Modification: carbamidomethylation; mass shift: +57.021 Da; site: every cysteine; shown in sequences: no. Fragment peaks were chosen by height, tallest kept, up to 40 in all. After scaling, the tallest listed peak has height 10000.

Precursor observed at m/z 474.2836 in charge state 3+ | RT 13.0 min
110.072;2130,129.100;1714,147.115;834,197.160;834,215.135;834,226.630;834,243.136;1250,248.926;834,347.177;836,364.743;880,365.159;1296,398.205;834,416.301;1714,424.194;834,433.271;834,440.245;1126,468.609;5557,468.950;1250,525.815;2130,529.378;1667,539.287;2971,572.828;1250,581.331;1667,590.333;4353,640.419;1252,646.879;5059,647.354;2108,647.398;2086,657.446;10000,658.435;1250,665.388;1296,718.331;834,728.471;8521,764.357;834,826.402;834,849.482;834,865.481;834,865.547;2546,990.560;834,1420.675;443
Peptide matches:
- KLEANHAQLIKR, probability 0.99
Modified residues: none; Elemental formula: C62H109N21O17; Precursor mass error: -1.4 ppm; Explained intensity: 67%; Bond coverage: 8 of 11; Measured neutral mass: 1419.829 Da; Order not shown by the fragments: A4-N5, I10-R12
Fragment ions: {"y3": 416.301, "y4": 529.378, "y5": 657.446, "y6": 728.471, "y6 2+": 364.743, "y7": 865.547, "y7 2+": 433.271, "y9 2+": 525.815, "y10 2+": 590.333, "y11 2+": 646.879, "y5-NH3": 640.419, "y10-H2O 2+": 581.331, "b5-NH3": 539.287, "precursor-NH3 3+": 468.609, "internal LE": 243.136, "imm H": 110.072}

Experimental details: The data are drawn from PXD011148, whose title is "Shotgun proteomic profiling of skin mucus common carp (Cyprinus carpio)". The specimen is from Cyprinus carpio. The study examines how common carp skin mucus proteins change after exposure to the ciliate parasite Ichthyophthirius multifiliis. Fish were exposed by cohabitation with naturally infected gourami, and their skin mucus was sampled at 1 and 9 days post-exposure, alongside non-exposed controls (3 fish per group). Sample conditions: material: skin mucus; treatment: non-exposed control; group: non-exposed control. The proteins were cleaved with trypsin. Mass spectrometer used: TripleTOF 5600.